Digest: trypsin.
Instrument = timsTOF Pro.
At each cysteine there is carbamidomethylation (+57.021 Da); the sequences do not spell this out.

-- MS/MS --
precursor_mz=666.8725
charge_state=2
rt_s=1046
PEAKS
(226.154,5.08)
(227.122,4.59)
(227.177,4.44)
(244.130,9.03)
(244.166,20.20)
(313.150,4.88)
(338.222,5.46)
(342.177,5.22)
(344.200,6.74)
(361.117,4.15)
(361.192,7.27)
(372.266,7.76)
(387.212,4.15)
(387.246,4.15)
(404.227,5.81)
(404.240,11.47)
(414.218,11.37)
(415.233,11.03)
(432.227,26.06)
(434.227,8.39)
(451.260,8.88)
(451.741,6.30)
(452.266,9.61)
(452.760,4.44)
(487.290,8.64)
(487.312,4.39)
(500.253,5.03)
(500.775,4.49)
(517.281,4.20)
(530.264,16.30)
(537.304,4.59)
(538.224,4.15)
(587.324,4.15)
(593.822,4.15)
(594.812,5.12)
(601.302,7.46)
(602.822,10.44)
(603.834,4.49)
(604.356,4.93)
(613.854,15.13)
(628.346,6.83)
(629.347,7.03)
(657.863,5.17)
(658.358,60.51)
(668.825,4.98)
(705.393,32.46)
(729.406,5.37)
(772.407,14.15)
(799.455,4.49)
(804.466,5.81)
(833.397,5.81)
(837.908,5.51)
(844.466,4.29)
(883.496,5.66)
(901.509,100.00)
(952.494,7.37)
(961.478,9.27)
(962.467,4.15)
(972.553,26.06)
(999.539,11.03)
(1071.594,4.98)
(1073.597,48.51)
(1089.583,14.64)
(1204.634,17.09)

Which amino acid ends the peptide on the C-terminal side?
K, that is, lysine.

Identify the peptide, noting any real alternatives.
KMTAPVFADKPK (confidence 0.99)

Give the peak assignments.
244.166: y2
372.266: y3
487.290: y4
705.393: y6
804.466: y7
901.509: y8
451.260: y8^2
972.553: y9
1073.597: y10
537.304: y10^2
1204.634: y11
602.822: y11^2
361.192: b3
432.227: b4
628.346: b6
961.478: b9
1089.583: b10
593.822: b11^2
226.154: y2-H2O
344.200: y6-H2O^2
883.496: y8-H2O
414.218: b4-H2O
657.863: p-H2O^2
658.358: p-NH3^2
244.130: int DK
415.233: int APVF
530.264: int PVFAD

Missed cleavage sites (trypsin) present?
Missed after K1; count 1.

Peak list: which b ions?
b3, b4, b6, b9, b10 and b11.

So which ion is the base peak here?
m/z 901.509 is due to y8, that is, the last 8 residues (PVFADKPK), charge 1+.

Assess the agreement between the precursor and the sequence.
From the calculated m/z, 666.8708, an error of +2.5 ppm follows.